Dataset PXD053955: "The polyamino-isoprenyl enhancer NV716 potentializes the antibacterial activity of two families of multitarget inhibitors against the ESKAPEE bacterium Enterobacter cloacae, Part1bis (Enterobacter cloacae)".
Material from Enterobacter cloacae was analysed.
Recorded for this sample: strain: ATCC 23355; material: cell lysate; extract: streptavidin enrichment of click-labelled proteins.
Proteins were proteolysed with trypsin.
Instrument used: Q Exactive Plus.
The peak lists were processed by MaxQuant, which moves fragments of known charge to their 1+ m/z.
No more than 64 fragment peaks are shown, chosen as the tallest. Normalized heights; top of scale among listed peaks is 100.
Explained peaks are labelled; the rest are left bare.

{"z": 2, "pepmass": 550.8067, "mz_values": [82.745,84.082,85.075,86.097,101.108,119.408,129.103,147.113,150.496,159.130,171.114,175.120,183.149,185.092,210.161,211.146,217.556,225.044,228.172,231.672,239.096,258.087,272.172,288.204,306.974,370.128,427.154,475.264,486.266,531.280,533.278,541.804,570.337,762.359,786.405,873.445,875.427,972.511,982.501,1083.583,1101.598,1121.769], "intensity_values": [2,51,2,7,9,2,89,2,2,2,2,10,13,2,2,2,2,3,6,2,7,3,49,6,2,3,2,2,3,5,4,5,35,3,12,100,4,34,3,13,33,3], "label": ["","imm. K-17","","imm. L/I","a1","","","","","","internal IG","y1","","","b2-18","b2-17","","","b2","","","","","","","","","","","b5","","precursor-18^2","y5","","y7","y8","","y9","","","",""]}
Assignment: KVSSEPIGQR
Est. probability: 0.99
Chemical formula: C46H81N15O16
Bond coverage: 5 of 9
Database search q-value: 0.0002
Observed mass: 1099.599 Da